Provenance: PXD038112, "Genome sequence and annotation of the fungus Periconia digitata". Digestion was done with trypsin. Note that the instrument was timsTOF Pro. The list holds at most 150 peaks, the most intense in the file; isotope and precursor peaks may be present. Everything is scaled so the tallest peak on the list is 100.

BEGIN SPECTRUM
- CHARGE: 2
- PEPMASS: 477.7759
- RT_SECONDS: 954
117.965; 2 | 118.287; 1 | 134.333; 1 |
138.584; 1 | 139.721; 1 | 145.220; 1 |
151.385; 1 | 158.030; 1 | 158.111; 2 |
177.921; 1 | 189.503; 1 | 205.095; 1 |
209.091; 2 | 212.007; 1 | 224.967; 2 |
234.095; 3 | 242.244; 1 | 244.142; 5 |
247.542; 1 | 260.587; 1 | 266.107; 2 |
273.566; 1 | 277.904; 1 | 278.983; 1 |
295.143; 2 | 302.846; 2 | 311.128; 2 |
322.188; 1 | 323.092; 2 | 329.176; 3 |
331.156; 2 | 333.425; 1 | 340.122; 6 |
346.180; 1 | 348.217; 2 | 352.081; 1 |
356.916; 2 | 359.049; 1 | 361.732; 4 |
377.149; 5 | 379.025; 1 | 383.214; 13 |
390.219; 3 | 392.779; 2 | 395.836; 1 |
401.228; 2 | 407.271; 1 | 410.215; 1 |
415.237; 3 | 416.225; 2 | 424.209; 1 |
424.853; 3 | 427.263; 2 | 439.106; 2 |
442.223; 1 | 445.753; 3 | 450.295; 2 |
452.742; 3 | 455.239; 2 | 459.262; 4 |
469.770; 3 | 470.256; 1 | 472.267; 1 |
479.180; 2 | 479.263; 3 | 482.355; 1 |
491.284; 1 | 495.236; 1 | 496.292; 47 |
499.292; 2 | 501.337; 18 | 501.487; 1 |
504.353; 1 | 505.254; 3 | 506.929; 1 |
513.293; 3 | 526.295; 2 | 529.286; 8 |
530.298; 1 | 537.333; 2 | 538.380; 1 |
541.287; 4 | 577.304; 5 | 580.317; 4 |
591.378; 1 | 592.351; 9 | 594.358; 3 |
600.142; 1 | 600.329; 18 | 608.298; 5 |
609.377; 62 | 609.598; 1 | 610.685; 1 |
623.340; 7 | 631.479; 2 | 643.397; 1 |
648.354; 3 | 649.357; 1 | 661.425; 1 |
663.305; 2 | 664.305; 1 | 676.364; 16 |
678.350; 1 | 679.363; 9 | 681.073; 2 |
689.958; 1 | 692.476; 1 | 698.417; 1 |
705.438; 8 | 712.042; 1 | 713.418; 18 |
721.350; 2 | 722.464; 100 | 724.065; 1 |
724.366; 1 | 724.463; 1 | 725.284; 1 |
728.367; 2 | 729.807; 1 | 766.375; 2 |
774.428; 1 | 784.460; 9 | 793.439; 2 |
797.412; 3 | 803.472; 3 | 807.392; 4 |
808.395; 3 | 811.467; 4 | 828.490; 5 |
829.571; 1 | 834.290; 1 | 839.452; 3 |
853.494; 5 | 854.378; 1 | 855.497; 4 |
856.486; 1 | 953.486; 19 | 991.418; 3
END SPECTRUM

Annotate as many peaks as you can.
m/z 383.214: y3 +AHR
m/z 496.292: y4 +I
m/z 609.377: y5 +I
m/z 722.464: y6 +L
m/z 361.732: y6^2
m/z 853.494: y7 +M
m/z 427.263: y7^2
m/z 346.180: b3 +TML
m/z 459.262: b4 +I
m/z 643.397: b6 +IA
m/z 592.351: y5-NH3
m/z 705.438: y6-NH3
m/z 322.188: int. IAH

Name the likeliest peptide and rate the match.
- TMLIIAHR | confident, 99%

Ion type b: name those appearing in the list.
b3, b4 and b6.

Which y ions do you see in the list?
y3, y4, y5, y6 and y7.